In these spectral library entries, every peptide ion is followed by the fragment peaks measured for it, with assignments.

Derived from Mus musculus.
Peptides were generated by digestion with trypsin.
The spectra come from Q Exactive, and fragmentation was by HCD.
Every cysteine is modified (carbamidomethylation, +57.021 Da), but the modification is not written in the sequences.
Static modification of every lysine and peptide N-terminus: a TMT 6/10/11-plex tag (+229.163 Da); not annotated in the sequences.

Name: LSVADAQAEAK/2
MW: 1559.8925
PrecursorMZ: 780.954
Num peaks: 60
110.072 27
173.150 47
175.119 21
175.156 32
176.160 48
186.153 41
187.108 10 SV internal
188.160 82
229.166 29
230.170 999 cleaved tag
313.244 19
315.260 221 a1
343.255 283 b1
376.276 268 y1
400.276 24
402.292 58 a2
412.276 58 b2-H2O
415.761 46
430.287 343 b2
446.245 22
447.313 352 y2
472.303 23
483.349 16
501.360 102 a3
511.345 56 b3-H2O
529.355 164 b3
558.346 18 y3-H2O
576.357 83 y3
600.393 115 b4
617.420 17
647.393 137 y4
661.327 20
674.355 25
714.419 17
715.419 393 b5
757.443 19 y5-H2O
758.427 28 y5-NH3
771.946 19 parent-H2O²⁺
772.445 29 parent-NH3²⁺
775.453 44 y5
786.461 57 b6
803.482 25
830.516 17
846.489 231 y6
872.465 24
886.518 18 a7
914.515 88 b7
961.515 65 y7
985.549 43 b8
1032.552 74 y8
1114.595 61 b9
1131.620 22 y9
1185.633 28 b10
1218.654 80 y10
1331.740 19
1388.754 17
1402.767 19
1403.777 69
1404.781 72
1405.781 87
Estimated probability: 99%